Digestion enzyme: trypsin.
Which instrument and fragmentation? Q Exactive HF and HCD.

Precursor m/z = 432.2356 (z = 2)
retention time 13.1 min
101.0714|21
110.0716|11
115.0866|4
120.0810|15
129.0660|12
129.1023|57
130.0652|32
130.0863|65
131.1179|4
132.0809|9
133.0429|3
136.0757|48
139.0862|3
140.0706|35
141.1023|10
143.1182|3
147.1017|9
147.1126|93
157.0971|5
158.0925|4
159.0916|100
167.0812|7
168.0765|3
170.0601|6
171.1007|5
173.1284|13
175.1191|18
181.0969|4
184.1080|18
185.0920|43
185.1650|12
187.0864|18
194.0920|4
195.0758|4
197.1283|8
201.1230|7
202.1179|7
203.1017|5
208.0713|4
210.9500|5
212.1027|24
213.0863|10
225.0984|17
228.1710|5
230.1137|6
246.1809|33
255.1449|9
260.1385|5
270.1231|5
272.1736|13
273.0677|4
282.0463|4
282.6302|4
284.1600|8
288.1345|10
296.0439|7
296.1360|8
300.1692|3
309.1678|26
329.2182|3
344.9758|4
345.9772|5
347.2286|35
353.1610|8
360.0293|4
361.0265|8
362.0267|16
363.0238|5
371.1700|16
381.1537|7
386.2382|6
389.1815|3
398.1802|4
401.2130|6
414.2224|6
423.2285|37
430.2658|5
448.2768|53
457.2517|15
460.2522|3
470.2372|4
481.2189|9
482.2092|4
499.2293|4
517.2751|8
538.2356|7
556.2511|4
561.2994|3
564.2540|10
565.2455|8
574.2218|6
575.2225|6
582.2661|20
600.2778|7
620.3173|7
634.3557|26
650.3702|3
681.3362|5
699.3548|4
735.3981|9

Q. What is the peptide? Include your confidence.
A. QTWTTVK
Reliability: firm, 99%
Runners-up: none

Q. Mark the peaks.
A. 147.1126 [y1] | 246.1809 [y2] | 347.2286 [y3] | 448.2768 [y4] | 634.3557 [y5] | 735.3981 [y6] | 230.1137 [b2] | 129.1023 [y1-H2O] | 130.0863 [y1-NH3] | 228.1710 [y2-H2O] | 329.2182 [y3-H2O] | 430.2658 [y4-H2O] | 309.1678 [y5-NH3++] | 212.1027 [b2-H2O] | 213.0863 [b2-NH3] | 398.1802 [b3-H2O] | 499.2293 [b4-H2O] | 600.2778 [b5-H2O] | 101.0714 [a1] | 202.1179 [a2] | 423.2285 [precursor-H2O++] | 173.1284 [internal TV-CO] | 185.0920 [internal TT-H2O] | 201.1230 [internal TV] | 203.1017 [internal TT] | 260.1385 [internal TW-CO] | 270.1231 [internal TW-H2O] | 288.1345 [internal TW] | 371.1700 [internal TWT-H2O] | 389.1815 [internal TWT] | 159.0916 [Imm-W]

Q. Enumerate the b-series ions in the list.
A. b2.

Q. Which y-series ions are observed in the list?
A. y1, y2, y3, y4, y5 and y6.

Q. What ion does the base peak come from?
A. The peak at m/z 159.0916 is assigned to Imm-W, which represents the immonium ion of tryptophan.

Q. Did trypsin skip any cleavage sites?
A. No, none.